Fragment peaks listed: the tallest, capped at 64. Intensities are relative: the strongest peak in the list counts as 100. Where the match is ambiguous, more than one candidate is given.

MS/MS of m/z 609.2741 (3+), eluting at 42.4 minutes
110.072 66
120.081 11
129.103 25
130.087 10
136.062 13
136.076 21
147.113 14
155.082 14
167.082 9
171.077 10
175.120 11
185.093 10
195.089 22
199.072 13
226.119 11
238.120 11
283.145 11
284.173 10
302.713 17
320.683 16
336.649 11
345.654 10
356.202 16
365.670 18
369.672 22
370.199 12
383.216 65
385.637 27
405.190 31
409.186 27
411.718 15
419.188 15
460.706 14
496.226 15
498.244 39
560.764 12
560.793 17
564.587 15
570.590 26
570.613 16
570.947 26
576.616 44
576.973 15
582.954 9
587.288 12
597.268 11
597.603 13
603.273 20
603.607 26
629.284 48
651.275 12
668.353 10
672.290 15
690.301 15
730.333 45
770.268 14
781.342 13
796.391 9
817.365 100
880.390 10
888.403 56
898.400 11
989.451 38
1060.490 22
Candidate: HGS[Phospho]KYLATASTMDHAR (prob. 0.98)
Mods: phosphorylation on S3
Molecular formula: C73H117N24O27PS
Theoretical neutral mass: 1824.7978 Da
Matched intensity: 55%
Protein match: Myelin basic protein (MBP, P02686)
Location: 144-159
Protein's organism: Homo sapiens
Observed mass: 1824.800 Da
Stretches of unproven order: H1-G2, S3-Y5, H14-A15
Peaks accounted for: 175.120 [y1], 383.216 [y3], 498.244 [y4], 629.284 [y5], 730.333 [y6], 365.670 [y6++], 817.365 [y7], 409.186 [y7++], 888.403 [y8], 989.451 [y9], 1060.490 [y10], 587.288 [y11++], 195.089 [b2], 419.188 [b7++], 668.353 [b6-H3PO4], 370.199 [b7-H3PO4++], 460.706 [b8-H2O++], 496.226 [b9-H2O++], 576.616 [p-H3PO4+++], 603.273 [p-H2O+++], 110.072 [imm H], 136.076 [imm Y], 603.607 [p-H2O+++ M+1]

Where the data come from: Sampled organism(s): Homo sapiens. Conditions of this sample: material: brain tissue, perirhinal cortex; clinical group: Alzheimer's disease (Braak stage III-IV); extract: Fe(III)-IMAC phosphopeptide enrichment. Proteins were proteolysed with trypsin. Data were collected with HCD fragmentation on Q Exactive HF.